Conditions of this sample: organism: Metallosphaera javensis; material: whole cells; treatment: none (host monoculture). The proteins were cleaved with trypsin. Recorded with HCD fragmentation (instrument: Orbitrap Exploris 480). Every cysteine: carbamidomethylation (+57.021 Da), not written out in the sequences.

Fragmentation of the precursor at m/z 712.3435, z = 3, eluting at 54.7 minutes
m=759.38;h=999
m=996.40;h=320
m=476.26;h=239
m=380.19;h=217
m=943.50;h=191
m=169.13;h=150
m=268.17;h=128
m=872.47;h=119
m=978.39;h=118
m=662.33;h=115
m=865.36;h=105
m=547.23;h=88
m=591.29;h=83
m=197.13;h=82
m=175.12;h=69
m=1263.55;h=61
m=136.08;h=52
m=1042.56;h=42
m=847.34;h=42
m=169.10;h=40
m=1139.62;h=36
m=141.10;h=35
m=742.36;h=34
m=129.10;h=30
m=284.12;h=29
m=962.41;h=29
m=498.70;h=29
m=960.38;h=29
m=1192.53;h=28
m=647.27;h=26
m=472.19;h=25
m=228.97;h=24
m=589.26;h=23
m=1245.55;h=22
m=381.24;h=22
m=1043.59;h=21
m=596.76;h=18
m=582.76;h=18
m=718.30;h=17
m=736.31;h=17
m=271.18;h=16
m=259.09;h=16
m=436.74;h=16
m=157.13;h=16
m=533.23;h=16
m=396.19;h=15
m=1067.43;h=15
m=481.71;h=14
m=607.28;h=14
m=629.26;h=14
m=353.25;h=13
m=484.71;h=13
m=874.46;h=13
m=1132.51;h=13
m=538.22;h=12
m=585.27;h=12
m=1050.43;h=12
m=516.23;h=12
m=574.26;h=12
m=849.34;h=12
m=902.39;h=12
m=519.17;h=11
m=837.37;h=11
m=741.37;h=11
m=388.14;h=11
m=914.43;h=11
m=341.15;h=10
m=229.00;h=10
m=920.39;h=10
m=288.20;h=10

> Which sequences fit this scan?
EGYKEEEMPVALPADGMIR, confident, 99%

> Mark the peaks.
imm Y (136.08), internal PA-CO (141.10), internal PA (169.10), internal PV-CO (169.13), y1 (175.12), internal PV (197.13), internal EE (259.09), internal PVA (268.17), y2-NH3 (271.18), internal PAD (284.12), y2 (288.20), internal PADG (341.15), y7^2+ (380.19), internal EEE (388.14), y8^2+ (436.74), internal PADGM (472.19), y4 (476.26), b8^2+ (498.70), internal KEEE (516.23), internal EEEM (519.17), b9-H2O^2+ (538.22), b9^2+ (547.23), y5-NH3 (574.26), internal PADGMI (585.27), b5-H2O (589.26), y5 (591.29), b10^2+ (596.76), b5 (607.28), y6 (662.33), b6-H2O (718.30), b6 (736.31), y7-H2O (741.37), y7-NH3 (742.36), y7 (759.38), a7 (837.37), b7-H2O (847.34), b7 (865.36), y8 (872.47), y9 (943.50), b8-H2O (978.39), b8 (996.40), y10 (1042.56), y11 (1139.62), b10 (1192.53), b11-H2O (1245.55), b11 (1263.55)